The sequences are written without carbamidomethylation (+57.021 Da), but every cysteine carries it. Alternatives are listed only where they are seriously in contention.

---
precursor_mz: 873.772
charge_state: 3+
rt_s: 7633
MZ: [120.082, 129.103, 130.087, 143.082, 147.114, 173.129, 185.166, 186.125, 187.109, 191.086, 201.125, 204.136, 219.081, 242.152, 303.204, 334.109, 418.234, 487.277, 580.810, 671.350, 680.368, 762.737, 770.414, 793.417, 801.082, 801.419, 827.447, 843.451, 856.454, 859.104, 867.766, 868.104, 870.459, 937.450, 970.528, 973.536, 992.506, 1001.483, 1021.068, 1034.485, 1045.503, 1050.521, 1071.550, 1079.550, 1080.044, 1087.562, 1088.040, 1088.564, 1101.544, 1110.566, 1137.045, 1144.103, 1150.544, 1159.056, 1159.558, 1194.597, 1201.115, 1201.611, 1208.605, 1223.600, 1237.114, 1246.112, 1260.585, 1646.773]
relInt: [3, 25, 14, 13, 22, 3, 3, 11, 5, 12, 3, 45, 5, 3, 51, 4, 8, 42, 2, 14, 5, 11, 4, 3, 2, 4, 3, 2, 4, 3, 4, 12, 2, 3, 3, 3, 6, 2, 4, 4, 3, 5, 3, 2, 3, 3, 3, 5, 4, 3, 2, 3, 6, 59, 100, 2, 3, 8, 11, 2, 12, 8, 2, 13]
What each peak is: 147.114 [y1+ +K], 204.136 [y2+ +G], 303.204 [y3+ +V], 418.234 [y4+ +D], 973.536 [y9+], 487.277 [y9++], 1088.564 [y10+ +D], 680.368 [y13++ +TVA], 793.417 [y15++ +PE], 970.528 [y18++ +VRV], 1021.068 [y19++ +T], 762.737 [y21+++ +NM], 1201.115 [y22++ +D], 801.082 [y22+++], 219.081 [b2+ +SM], 334.109 [b3+ +D], 1034.485 [b9+], 1260.585 [b11+ +PE], 1646.773 [b15+], 937.450 [b17++ +AR], 1001.483 [b18++ +Q], 1101.544 [b20++ +SI], 1159.056 [b21++ +D], 1208.605 [b22++ +V], 1237.114 [b23++ +G], 129.103 [y1-H2O+], 130.087 [y1-NH3+], 186.125 [y2-H2O+], 187.109 [y2-NH3+], 1071.550 [y10-NH3+], 1150.544 [b21-NH3++], 191.086 [a2+], 867.766 [prec-H2O+++], 868.104 [prec-NH3+++], 173.129 [internal TV-CO], 201.125 [internal TV], 801.419 [y22+++ isotope], 1159.558 [b21++ isotope], 1201.611 [y22++ isotope]
Assignment: SMDNMTVRVPETVADARQSIDVGK (99%)
Mods: none | Explained intensity: 84% | Protein: Adrenodoxin, mitochondrial (FDX1, P10109) | Position in protein: 159-182 | Order not shown by the fragments: S1-M2, N4-M5, V7-V9, P10-E11, T12-A14, A16-R17, S19-I20

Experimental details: Biological source: Homo sapiens. The sample: method: Q Exactive, LC-MS/MS. Protease: trypsin. Peptides were fragmented with HCD.